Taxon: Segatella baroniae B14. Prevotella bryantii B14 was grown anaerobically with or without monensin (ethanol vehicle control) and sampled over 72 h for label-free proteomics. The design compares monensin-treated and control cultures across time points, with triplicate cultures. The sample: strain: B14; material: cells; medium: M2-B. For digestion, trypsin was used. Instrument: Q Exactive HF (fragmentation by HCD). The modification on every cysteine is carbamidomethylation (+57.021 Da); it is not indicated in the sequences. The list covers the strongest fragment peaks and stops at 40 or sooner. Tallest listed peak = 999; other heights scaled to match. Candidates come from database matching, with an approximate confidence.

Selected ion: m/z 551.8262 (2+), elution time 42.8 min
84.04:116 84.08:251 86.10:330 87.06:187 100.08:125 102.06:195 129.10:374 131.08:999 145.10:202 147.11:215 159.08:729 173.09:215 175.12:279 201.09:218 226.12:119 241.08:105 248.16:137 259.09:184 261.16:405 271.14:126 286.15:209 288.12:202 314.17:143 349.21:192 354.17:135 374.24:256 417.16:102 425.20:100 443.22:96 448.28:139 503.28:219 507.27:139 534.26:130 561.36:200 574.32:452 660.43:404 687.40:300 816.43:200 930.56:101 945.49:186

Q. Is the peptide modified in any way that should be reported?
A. No reportable modification.

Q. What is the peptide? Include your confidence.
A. ATNGVVIVTTK
Conf.: 0.99

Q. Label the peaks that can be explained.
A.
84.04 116 unassigned
84.08 251 imm. K-NH3
86.10 330 imm. L/I
87.06 187 imm. N
100.08 125 unassigned
102.06 195 unassigned
129.10 374 y1-H2O
131.08 999 unassigned
145.10 202 a2
147.11 215 y1
159.08 729 unassigned
173.09 215 b2
175.12 279 unassigned
201.09 218 unassigned
226.12 119 unassigned
241.08 105 unassigned
248.16 137 y2
259.09 184 unassigned
261.16 405 unassigned
271.14 126 NGV internal
286.15 209 unassigned
288.12 202 unassigned
314.17 143 unassigned
349.21 192 y3
354.17 135 unassigned
374.24 256 unassigned
417.16 102 unassigned
425.20 100 unassigned
443.22 96 unassigned
448.28 139 y4
503.28 219 unassigned
507.27 139 unassigned
534.26 130 unassigned
561.36 200 y5
574.32 452 unassigned
660.43 404 y6
687.40 300 unassigned
816.43 200 unassigned
930.56 101 y9
945.49 186 unassigned
Probably mixed in: SAEELAEINK (2+), giving b2 = 159.08; y2 = 261.16; b3 = 288.12; y3 = 374.24; b4 = 417.16; y4 = 503.28; y5 = 574.32; y6 = 687.40; y8 = 945.49